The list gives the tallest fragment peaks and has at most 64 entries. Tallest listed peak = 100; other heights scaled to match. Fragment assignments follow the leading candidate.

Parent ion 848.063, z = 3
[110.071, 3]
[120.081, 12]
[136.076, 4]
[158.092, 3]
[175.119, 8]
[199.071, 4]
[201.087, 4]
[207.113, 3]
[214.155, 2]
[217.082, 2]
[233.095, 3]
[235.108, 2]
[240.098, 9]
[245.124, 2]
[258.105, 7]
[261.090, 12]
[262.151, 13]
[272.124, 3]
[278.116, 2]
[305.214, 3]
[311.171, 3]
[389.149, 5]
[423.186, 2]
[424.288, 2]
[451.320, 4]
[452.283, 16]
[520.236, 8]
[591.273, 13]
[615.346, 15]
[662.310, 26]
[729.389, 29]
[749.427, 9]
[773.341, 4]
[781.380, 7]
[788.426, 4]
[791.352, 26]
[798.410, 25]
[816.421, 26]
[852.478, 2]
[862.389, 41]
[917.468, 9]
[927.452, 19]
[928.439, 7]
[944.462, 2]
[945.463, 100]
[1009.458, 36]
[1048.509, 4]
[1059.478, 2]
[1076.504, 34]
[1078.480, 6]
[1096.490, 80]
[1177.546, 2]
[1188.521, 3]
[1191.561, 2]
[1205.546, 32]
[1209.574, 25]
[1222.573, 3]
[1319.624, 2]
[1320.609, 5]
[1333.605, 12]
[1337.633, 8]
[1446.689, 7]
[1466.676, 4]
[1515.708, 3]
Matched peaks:
| m/z | ion |
|---|---|
| 175.119 | y1 |
| 262.151 | y2 |
| 520.236 | y4 |
| 591.273 | y5 |
| 662.310 | y6 |
| 791.352 | y7 |
| 862.389 | y8 |
| 1009.458 | y9 |
| 1096.490 | y10 |
| 1209.574 | y11 |
| 1337.633 | y12 |
| 1466.676 | y13 |
| 452.283 | b1 |
| 615.346 | b2 |
| 729.389 | b3 |
| 816.421 | b4 |
| 945.463 | b5 |
| 1076.504 | b6 |
| 1205.546 | b7 |
| 1333.605 | b8 |
| 1446.689 | b9 |
| 158.092 | y1-NH3 |
| 245.124 | y2-NH3 |
| 773.341 | y7-H2O |
| 423.186 | y8-NH3 2+ |
| 1078.480 | y10-H2O |
| 1191.561 | y11-H2O |
| 1319.624 | y12-H2O |
| 1320.609 | y12-NH3 |
| 798.410 | b4-H2O |
| 927.452 | b5-H2O |
| 928.439 | b5-NH3 |
| 1059.478 | b6-NH3 |
| 1188.521 | b7-NH3 |
| 1515.708 | b10-H2O |
| 424.288 | a1 |
| 788.426 | a4 |
| 917.468 | a5 |
| 1048.509 | a6 |
| 1177.546 | a7 |
| 199.071 | internal SE-H2O |
| 201.087 | internal AE |
| 207.113 | internal SF-CO |
| 217.082 | internal SE |
| 233.095 | internal EM-CO |
| 235.108 | internal SF |
| 261.090 | internal EM |
| 272.124 | internal AEA |
| 389.149 | internal MEQ |
| 120.081 | imm F |
| 136.076 | imm Y |
| 305.214 | whole tag |
Possible identities: {"[TMTpro]-FYNSEMEQLSFAEAAEESR": "99%"}
Molecular formula: C104[13C]7H165N25[15N]2O39S
Calculated monoisotopic mass: 2541.1654 Da
Cleavages seen: 17 of 18
Measured neutral mass: 2541.167 Da

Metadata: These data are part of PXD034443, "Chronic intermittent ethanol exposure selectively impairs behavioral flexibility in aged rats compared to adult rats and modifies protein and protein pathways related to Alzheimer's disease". Sample origin: Rattus norvegicus. The sample: material: hippocampus; time: aged (70 weeks old at start); tmt mix: ethanol gavage and water gavage rats; fraction: 17. Protease for the digest: trypsin. Instrument of acquisition: Q Exactive HF.